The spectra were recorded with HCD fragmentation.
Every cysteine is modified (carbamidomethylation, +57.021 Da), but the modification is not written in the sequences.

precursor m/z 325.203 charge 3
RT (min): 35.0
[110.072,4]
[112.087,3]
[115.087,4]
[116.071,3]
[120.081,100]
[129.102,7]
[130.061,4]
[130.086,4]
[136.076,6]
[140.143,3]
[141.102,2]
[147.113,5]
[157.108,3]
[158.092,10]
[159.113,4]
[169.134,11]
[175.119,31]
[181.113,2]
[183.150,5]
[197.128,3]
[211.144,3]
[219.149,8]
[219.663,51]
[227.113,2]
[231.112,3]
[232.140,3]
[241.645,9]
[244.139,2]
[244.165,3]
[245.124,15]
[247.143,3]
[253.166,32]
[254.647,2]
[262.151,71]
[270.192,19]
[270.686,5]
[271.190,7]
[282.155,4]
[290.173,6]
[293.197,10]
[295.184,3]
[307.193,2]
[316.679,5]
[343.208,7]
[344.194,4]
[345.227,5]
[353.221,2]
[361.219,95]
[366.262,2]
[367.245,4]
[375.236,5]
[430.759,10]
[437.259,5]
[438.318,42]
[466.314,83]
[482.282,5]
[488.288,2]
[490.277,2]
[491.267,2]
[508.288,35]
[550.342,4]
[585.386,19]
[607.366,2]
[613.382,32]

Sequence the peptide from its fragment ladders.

The precursor, m/z 325.203 with charge state 3+, has neutral mass 972.587 Da.

y series, C-terminal residue first, counted from water plus a proton (19.018):
y1 175.119: +156.101 = R
y2 262.151: +87.032 = S
y3 361.219: +99.068 = V
y4 508.288: +147.069 = F
From the final y ion to the whole peptide (MH+): 465.31 = unidentified residues

b-ion ladder, read starting at the N-terminus, from a single proton (1.007):
b2 270.192: +269.185 = maybe L/I + R; order not shown
b3 367.245: +97.053 = P
b4 466.314: +99.069 = V
b5 613.382: +147.068 = F
The whole peptide (MH+ - H2O) lies 342.20 above the last b ion, matching unidentified residues

So far the sequence reads (269.185 Da)PVFVSR, with masses in place of the unread parts.

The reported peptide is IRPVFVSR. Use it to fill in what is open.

IR weighs 269.185, for the gap of 269.185.
The peptide's calculated mass is 972.587 Da.

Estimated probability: 99%
Peak assignments: 120.081 -> F immonium; 361.219 -> y3; 466.314 -> b4; 262.151 -> y2; 438.318 -> a4; 508.288 -> y4; 613.382 -> b5; 253.166 -> b2-NH3; 175.119 -> y1; 585.386 -> a5; 270.192 -> b2; 245.124 -> y2-NH3; 169.134 -> int PV-CO; 430.759 -> y7^2; 158.092 -> y1-NH3; 219.149 -> int VF-CO; 343.208 -> y3-H2O; 344.194 -> y3-NH3; 367.245 -> b3; 112.087 -> R-NH3 immonium; 157.108 -> y1-H2O; 197.128 -> int PV; 247.143 -> int VF; 490.277 -> y4-H2O; 254.647 -> y4^2; 244.139 -> y2-H2O; 181.113 -> y3^2; 307.193 -> b5^2